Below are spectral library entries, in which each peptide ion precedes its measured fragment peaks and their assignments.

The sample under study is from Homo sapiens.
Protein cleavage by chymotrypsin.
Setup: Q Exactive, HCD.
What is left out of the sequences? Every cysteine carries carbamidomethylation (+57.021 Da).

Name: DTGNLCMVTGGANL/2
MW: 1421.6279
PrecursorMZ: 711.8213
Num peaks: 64
120.08 32
129.07 13 internal-GA
129.10 37
132.10 33 y1
136.08 25
159.09 13
165.05 14
166.09 19
182.08 20
186.09 41 internal-AN
187.11 18
189.09 25 a2
200.14 26
201.12 24 internal-VT
212.09 27
216.10 25 internal-TGG
217.08 37 b2
228.13 19 y2-H2O
229.12 56 y2-NH3
243.11 12 internal-GAN
244.13 18
246.14 78 y2
256.09 17 b3-H2O
259.14 12
263.14 13
273.12 15 internal-TGN
287.14 26 internal-TGGA
300.13 18 internal-GGAN
301.11 23
358.21 13
384.15 22
386.20 27 internal-TGNL
388.15 38 b4
391.15 21 internal-CMV
401.18 29
402.16 33
414.20 22 y5-NH3
431.22 12 y5
456.21 16
473.24 13 a5
483.22 14 b5-H2O
484.20 19 b5-NH3
497.24 15
501.23 63 b5
515.25 24 y6-NH3
532.27 42 y6
545.25 16
581.27 13
612.38 28
644.23 20 b6-NH3
661.26 26 b6
683.46 100
706.10 17
706.42 22
715.42 14
715.92 15
774.29 20 b7-H2O
775.27 28 b7-NH3
792.30 37 b7
873.36 15 b8-H2O
874.35 34 b8-NH3
891.37 35 b8
1177.50 12 b12
1178.54 19
Confidence: 99%